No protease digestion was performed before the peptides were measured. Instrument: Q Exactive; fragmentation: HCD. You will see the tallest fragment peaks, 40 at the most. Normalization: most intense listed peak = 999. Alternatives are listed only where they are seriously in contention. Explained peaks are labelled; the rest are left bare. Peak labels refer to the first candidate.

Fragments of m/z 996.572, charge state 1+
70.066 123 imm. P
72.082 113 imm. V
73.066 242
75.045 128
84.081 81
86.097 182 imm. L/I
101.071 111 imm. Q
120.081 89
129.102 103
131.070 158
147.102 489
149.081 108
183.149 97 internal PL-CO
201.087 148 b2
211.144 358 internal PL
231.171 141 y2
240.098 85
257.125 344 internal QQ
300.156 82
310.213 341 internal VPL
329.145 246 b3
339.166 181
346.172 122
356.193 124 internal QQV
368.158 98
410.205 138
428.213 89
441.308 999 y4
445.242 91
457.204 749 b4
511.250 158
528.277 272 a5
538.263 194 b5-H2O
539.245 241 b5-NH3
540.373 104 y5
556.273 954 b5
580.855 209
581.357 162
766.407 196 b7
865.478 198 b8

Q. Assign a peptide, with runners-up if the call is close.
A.
#1 AEQQVPLVL, probability 99%

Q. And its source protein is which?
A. V-type proton ATPase subunit S1 (ATP6AP1, Q15904), residues 41 to 49.